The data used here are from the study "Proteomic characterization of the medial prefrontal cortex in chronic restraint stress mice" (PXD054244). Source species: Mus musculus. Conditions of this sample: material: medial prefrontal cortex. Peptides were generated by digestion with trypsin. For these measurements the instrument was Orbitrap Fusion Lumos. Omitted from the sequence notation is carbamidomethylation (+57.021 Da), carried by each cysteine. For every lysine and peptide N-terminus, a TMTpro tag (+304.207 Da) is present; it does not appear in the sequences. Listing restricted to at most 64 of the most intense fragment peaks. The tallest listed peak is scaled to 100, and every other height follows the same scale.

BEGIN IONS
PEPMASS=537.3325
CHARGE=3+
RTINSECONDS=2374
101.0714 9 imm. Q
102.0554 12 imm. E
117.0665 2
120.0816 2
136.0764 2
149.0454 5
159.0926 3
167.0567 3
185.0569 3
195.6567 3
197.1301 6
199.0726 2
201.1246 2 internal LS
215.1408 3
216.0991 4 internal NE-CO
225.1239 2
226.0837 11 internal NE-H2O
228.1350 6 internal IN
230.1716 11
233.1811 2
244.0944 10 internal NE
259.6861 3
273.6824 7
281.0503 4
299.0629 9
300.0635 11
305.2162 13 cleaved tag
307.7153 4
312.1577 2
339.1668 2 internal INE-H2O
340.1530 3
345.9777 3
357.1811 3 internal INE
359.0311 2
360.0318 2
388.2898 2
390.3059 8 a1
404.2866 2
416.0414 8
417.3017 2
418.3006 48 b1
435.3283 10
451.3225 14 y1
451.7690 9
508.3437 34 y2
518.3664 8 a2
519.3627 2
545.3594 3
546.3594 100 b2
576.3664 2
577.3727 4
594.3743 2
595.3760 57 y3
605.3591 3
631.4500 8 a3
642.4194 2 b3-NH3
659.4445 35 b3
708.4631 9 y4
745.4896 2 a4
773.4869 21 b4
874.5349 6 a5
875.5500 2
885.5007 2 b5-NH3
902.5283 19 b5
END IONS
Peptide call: LQINELSGK
ID confidence: 99%
PTMs: only the fixed ones | Molecular formula: C59[13C]14H126N14[15N]4O21 | Share of listed intensity explained: 75% | Bonds covered: 8 of 8 | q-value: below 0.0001 | Protein: Microtubule cross-linking factor 3 (Mtcl3, Q6NZL0) | Protein positions: 708-716 | Residues whose order the peaks leave open: none